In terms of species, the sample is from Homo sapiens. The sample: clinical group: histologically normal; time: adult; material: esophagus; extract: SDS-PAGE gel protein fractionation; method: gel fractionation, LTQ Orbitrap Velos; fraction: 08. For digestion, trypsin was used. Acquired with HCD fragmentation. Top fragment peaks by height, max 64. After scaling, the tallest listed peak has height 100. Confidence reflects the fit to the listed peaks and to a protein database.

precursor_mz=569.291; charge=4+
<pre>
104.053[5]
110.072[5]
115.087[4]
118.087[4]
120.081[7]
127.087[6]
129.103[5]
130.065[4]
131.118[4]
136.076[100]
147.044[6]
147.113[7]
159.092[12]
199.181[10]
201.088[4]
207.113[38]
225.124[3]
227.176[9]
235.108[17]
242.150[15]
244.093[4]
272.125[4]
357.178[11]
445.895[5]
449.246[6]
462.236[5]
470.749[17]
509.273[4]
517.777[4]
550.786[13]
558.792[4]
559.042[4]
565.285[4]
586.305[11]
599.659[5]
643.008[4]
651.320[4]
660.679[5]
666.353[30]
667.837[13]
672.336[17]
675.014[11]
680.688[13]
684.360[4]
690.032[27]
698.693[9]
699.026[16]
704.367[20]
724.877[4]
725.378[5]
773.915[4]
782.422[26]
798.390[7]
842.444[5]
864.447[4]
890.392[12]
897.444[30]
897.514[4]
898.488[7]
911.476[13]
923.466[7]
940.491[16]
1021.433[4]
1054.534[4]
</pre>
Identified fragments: 136.076 -> imm(Y), 666.353 -> y16 3+, 690.032 -> y17 3+, 782.422 -> y6-H2O, 672.336 -> y5, 470.749 -> b8 2+, 940.491 -> b8, 667.837 -> y10 2+, 159.092 -> imm(W), 147.113 -> y1, 120.081 -> imm(F), 449.246 -> y7 2+, 129.103 -> y1-H2O, 110.072 -> imm(H), 599.659 -> y14 3+, 842.444 -> y13 2+, 517.777 -> y17 4+, 272.125 -> internal-AAE, 773.915 -> y12 2+, 201.088 -> internal-AE, 509.273 -> y4
Call: (carb)-YAAELHLVHWNPKYNTFK
Certainty: likely
Other possibilities: YAAELHLVHWNPK(carb)YNTFK (long shot)
Too few site-determining ions to place the modification firmly.
Neutral mass: 2273.135 Da